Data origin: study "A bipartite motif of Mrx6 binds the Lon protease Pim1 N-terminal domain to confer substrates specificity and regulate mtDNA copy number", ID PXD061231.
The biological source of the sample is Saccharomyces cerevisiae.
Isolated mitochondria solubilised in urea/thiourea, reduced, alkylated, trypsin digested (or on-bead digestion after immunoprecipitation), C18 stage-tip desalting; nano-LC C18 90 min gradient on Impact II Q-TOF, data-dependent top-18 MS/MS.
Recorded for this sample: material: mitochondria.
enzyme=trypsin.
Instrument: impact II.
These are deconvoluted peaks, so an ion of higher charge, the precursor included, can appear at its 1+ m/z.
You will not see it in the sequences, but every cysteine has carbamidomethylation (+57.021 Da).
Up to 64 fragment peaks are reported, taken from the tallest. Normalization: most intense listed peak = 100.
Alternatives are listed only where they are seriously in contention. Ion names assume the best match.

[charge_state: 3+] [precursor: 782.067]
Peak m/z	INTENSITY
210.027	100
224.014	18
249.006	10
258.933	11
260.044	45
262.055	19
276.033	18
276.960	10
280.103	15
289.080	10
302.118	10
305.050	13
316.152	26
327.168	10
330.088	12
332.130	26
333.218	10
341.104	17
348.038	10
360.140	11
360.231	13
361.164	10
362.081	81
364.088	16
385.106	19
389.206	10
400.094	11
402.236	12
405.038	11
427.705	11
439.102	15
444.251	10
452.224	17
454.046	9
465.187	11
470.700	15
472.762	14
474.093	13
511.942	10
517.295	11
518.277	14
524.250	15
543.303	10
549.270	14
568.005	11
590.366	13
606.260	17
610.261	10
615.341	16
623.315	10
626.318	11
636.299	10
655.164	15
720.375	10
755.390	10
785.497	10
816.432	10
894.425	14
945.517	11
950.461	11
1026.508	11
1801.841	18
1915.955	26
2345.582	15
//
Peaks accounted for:
  1915.955 y18
  316.152 b3
  360.231 y3
  626.318 b6-H2O
  543.303 y10++
  444.251 y8++
  623.315 y11++
Suggested sequence: LSDLQSAADVVCPTGDLNKVNK
Match probability: 90%
Monoisotopic mass: 2343.1740 Da
Intensity explained: 10%
Bond coverage: 6 of 21
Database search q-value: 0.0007
Protein: Homoaconitase, mitochondrial (LYS4, P49367)
Residues: 345-366
Residues the ladder does not order: L1-D3, Q5-V11, P13-T14, G15-K19, V20-K22